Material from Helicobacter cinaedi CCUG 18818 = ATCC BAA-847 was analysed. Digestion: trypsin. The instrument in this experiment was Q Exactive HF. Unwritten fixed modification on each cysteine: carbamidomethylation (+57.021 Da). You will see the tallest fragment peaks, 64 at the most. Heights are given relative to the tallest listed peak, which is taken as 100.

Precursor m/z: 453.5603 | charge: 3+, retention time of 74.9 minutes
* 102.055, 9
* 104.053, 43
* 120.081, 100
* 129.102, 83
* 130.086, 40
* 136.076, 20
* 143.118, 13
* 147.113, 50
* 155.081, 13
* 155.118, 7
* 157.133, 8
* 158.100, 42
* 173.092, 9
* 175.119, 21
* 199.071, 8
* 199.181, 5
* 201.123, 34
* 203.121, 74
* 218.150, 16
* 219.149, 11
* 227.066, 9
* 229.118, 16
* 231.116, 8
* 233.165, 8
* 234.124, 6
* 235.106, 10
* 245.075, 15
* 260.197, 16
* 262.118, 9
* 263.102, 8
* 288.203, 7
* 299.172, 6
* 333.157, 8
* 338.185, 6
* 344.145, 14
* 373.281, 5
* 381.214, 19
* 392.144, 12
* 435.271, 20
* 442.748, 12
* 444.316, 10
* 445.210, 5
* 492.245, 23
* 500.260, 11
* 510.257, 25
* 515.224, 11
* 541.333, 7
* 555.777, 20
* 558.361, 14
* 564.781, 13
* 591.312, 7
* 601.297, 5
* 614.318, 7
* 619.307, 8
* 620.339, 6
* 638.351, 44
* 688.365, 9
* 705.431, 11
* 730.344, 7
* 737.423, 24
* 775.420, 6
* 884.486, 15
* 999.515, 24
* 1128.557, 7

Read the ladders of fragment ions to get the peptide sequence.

Precursor at m/z 453.5603 and 3+, hence neutral mass 1357.659 Da.

y series (read from the C-terminus; start 19.018, water plus a proton):
y1 147.113: +128.095 = K
y2 218.150: +71.037 = A
y3 381.214: +163.064 = Y
y4 510.257: +129.043 = E
y5 638.351: +128.094 = K
y6 737.423: +99.072 = V
y7 884.486: +147.063 = F
y8 999.515: +115.029 = D
y9 1128.557: +129.042 = E
Delta (MH+ - last y): 230.11 = possibly E + T, or M + V

Putting the steps together: <230.11>EDFVKEYAK. This is not a full sequence.

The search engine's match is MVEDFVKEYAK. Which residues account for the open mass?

- MV: calculated 230.109, observed 230.11
Peptide mass: 1357.659 Da (calculated).

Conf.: secure
Explained peaks: [(120.081, "immonium F"), (129.102, "y1-H2O"), (203.121, "a2"), (147.113, "y1"), (638.351, "y5"), (104.053, "immonium M"), (130.086, "y1-NH3"), (201.123, "y2-NH3"), (510.257, "y4"), (999.515, "y8"), (737.423, "y6"), (492.245, "y4-H2O"), (136.076, "immonium Y"), (555.777, "y9-H2O²⁺"), (381.214, "y3"), (229.118, "VE internal"), (218.150, "y2"), (884.486, "y7"), (245.075, "ED internal"), (344.145, "VED internal"), (564.781, "y9²⁺"), (392.144, "EDF internal"), (442.748, "y7²⁺"), (500.260, "y8²⁺"), (235.106, "YA internal"), (227.066, "ED-H2O internal"), (102.055, "immonium E"), (231.116, "b2"), (263.102, "DF internal"), (1128.557, "y9"), (614.318, "y10²⁺"), (620.339, "y5-H2O")]